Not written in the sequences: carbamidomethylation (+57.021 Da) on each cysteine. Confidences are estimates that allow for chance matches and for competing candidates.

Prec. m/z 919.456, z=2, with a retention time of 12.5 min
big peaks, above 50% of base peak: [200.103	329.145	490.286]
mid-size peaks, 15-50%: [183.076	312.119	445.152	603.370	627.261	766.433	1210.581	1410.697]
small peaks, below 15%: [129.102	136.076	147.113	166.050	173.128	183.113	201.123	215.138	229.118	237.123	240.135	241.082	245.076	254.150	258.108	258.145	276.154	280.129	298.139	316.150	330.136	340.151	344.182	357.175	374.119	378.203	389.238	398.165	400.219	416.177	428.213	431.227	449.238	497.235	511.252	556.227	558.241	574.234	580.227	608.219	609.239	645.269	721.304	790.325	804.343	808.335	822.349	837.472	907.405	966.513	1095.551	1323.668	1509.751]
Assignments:
| m/z | ion |
|---|---|
| 147.113 | y1 +K |
| 276.154 | y2 +E |
| 389.238 | y3 +L |
| 490.286 | y4 +T |
| 603.370 | y5 +I |
| 766.433 | y6 +Y |
| 837.472 | y7 +A |
| 966.513 | y8 +E |
| 1095.551 | y9 +E |
| 1210.581 | y10 +D |
| 1323.668 | y11 +I |
| 1410.697 | y12 +S |
| 200.103 | b2 +AQ |
| 329.145 | b3 +E |
| 428.213 | b4 +V |
| 129.102 | y1-H2O |
| 258.145 | y2-H2O |
| 183.076 | b2-NH3 |
| 312.119 | b3-NH3 |
| 497.235 | b5-H2O |
| 400.219 | a4 |
| 173.128 | internal SI-CO |
| 183.113 | internal SI-H2O |
| 201.123 | internal SI |
| 215.138 | internal IT |
| 229.118 | internal EV |
| 245.076 | internal DE |
| 258.108 | internal QE |
| 298.139 | internal EVS-H2O |
| 316.150 | internal EVS |
| 344.182 | internal TLE |
| 357.175 | internal QEV |
| 374.119 | internal DEE |
| 378.203 | internal YIT |
| 445.152 | internal DEEA |
| 449.238 | internal AYIT |
| 136.076 | imm Y |
Matches:
1) AQEVSIDEEAYITLEK (confidence 0.99)
Modifications: none
Calculated mass: 1836.8993 Da
Intensity explained: 79%
Bond coverage: 14 of 15
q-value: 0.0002
Order taken from the database: A1-Q2

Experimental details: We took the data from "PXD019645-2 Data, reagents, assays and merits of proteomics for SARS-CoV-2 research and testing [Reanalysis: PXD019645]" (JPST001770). Proteolytic enzyme: trypsin. The mass spectrometer used for acquisition was Orbitrap Fusion Lumos.